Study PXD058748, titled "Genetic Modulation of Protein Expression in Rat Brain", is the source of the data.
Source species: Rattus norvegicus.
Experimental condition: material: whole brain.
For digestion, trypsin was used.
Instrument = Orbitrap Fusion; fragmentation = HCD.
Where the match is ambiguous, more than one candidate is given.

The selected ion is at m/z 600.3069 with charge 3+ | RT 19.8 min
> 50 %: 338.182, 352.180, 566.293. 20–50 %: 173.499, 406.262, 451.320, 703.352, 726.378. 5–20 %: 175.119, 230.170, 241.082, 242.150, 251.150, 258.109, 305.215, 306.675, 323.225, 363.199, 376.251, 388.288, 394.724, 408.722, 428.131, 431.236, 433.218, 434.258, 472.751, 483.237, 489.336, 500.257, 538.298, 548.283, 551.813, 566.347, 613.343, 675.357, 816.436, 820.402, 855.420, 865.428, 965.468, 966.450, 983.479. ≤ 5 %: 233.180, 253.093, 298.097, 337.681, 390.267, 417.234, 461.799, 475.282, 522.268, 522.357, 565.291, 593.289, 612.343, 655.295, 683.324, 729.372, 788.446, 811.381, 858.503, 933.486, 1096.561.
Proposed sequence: (tmtpro)-TC(cam)HIQEC(cam)DK(tmtpro)
Est. probability: 0.99
Mods: a TMTpro tag on the N-terminus, carbamidomethylation on C2, carbamidomethylation on C7 and a TMTpro tag on K9
Monoisotopic mass: 1797.8999 Da
Explained intensity: 53%
Cleavages seen: 8 of 8
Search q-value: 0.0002
Taxon: Rattus norvegicus
Measured neutral mass: 1797.899 Da
Residues whose order the peaks leave open: none
Matched peaks:
242.150 internal-IQ
251.150 internal-HI
258.109 internal-QE
298.097 internal-C(cam)H
305.215 intact tag
352.180 b3++
406.262 b1+
408.722 b4++
451.320 y1+
472.751 b5++
483.237 y5-H2O++
538.298 a2+
548.283 b2-H2O+
566.293 b2+
566.347 y2+
675.357 a3+
703.352 b3+
726.378 y3+
788.446 a4+
816.436 b4+
855.420 y4+
965.468 y5-H2O+
966.450 y5-NH3+
983.479 y5+
1096.561 y6+
Probably mixed in: (tmtpro)-EEQELHDIHSTR, charge 3, m/z 599.97; its peaks: y1+ 175.119, y3+ 363.199, y4+ 500.257, y5+ 613.343, b4+ 820.402, y7+ 865.428, b5+ 933.486